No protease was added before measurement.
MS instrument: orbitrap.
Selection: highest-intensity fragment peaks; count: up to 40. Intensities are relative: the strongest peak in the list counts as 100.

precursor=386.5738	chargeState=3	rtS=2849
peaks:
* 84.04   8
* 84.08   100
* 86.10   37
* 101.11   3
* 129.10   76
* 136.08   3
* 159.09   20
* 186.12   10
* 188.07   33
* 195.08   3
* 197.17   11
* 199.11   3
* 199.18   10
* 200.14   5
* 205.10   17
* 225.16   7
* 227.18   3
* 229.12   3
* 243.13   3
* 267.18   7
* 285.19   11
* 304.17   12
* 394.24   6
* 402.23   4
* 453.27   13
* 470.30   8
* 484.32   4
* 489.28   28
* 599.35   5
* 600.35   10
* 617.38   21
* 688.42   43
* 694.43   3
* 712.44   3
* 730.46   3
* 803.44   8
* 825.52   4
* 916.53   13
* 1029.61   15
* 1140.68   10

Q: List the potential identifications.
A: KLLDAKGKVW, probability 99%

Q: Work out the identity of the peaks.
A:
* 84.08 = imm(K-17)
* 86.10 = imm(L/I)
* 101.11 = a1
* 159.09 = imm(W)
* 186.12 = internal KG
* 199.18 = internal LL-28
* 200.14 = internal AK
* 205.10 = y1
* 225.16 = b2-17
* 227.18 = internal LL
* 229.12 = internal LD
* 285.19 = internal GKV
* 304.17 = y2
* 402.23 = y7^2+
* 453.27 = b4-17
* 470.30 = b4
* 489.28 = y4
* 600.35 = y5-17
* 617.38 = y5
* 688.42 = y6
* 803.44 = y7
* 916.53 = y8
* 1029.61 = y9